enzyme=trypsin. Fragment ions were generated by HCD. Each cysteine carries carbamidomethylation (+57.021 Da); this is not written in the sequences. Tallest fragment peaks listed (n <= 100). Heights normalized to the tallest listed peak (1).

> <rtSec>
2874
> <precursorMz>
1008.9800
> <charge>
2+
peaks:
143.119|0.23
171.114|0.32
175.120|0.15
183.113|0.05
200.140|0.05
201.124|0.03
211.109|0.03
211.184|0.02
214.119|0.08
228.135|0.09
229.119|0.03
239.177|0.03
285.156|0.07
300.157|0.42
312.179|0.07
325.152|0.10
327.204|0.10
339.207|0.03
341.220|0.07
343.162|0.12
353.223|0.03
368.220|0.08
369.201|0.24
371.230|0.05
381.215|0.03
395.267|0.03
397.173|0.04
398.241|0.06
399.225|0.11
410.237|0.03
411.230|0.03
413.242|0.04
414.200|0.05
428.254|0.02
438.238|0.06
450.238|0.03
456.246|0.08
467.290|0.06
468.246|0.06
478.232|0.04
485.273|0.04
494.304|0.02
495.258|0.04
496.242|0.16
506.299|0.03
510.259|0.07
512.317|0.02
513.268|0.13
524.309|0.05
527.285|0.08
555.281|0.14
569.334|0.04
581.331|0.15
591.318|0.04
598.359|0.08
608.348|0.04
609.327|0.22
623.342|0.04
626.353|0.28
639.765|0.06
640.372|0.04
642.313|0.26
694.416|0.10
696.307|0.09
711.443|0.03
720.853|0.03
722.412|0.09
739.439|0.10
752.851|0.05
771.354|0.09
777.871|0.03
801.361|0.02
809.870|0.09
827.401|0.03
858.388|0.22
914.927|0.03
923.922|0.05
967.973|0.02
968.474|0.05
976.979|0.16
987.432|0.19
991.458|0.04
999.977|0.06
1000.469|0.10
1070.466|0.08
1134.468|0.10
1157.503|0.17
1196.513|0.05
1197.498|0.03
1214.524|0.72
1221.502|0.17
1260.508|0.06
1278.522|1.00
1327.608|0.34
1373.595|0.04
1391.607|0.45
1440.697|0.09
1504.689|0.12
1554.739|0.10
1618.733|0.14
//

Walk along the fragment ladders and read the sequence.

The precursor ion at m/z 1008.9800 carries charge 2+, so its neutral mass is 2015.945 Da.

y series, read from the C-terminus, starting from water plus a proton (19.018):
y1 175.120: +156.102 = R
y2 312.179: +137.059 = H
y3 369.201: +57.022 = G
y4 555.281: +186.080 = W
y5 642.313: +87.032 = S
y6 771.354: +129.041 = E
y7 858.388: +87.034 = S
y8 987.432: +129.044 = E
y9 1134.468: +147.036 = M(+15.99)
y10 1221.502: +87.034 = S
y11 1278.522: +57.020 = G
y12 1391.607: +113.085 = L/I
y13 1504.689: +113.082 = L/I
y14 1618.733: +114.044 = N
The gap from the last y ion to the whole peptide (MH+) is 398.22, which corresponds to a gap of unknown composition

b ladder, read from the N-terminal end, beginning with a proton (1.007):
b2 171.114: +170.107 = a gap, perhaps A + V, or G + L/I
b3 300.157: +129.043 = E
b4 399.225: +99.068 = V
b5 513.268: +114.043 = N
b6 626.353: +113.085 = L/I
b7 739.439: +113.086 = L/I

These singly charged ions give only part of the sequence: [gap 170.107]EVNLLGSM[+15.9949]ESESWGHR. Leu and Ile weigh the same, so both are written L.

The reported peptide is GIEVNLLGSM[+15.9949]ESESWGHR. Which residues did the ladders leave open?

- GI: calculated 170.106, observed 170.107
Its calculated mass is 2015.937 Da, and the precursor gives 2015.945.

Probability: 99%
Fragment assignments:
* 1278.522 = y11
* 1214.524 = y11-CH4SO
* 1391.607 = y12
* 300.157 = b3
* 1327.608 = y12-CH4SO
* 171.114 = b2
* 626.353 = b6
* 642.313 = y5
* 369.201 = y3
* 143.119 = a2
* 609.327 = b6-NH3
* 858.388 = y7
* 987.432 = y8
* 1221.502 = y10
* 1157.503 = y10-CH4SO
* 976.979 = p-CH4SO²⁺
* 496.242 = b5-NH3
* 175.120 = y1
* 555.281 = y4
* 1618.733 = y14
* 513.268 = b5
* 343.162 = internal EVN
* 1504.689 = y13
* 399.225 = b4
* 327.204 = internal VNL
* 1000.469 = p-NH3²⁺
* 325.152 = internal EVN-H2O
* 1134.468 = y9
* 1554.739 = y14-CH4SO
* 739.439 = b7
* 809.870 = y14²⁺
* 771.354 = y6
* 722.412 = b7-NH3
* 696.307 = y12²⁺
* 1440.697 = y13-CH4SO
* 228.135 = internal NL
* 1070.466 = y9-CH4SO
* 214.119 = internal VN
* 598.359 = a6
* 456.246 = internal IEVN
* 312.179 = y2
* 341.220 = internal NLL
* 999.977 = p-H2O²⁺
* 639.765 = y11²⁺
* 1260.508 = y11-H2O
* 398.241 = internal NLLG
* 200.140 = internal NL-CO
* 752.851 = y13²⁺
* 923.922 = y16²⁺
* 371.230 = a4
* 1373.595 = y12-H2O
* 485.273 = a5
* 608.348 = b6-H2O
* 495.258 = b5-H2O
* 211.109 = internal EV-H2O
* 229.119 = internal EV
* 381.215 = b4-H2O
* 201.124 = internal EV-CO
* 711.443 = a7
* 777.871 = y14-CH4SO²⁺
* 914.927 = y16-H2O²⁺
* 720.853 = y13-CH4SO²⁺
* 801.361 = y14-NH3²⁺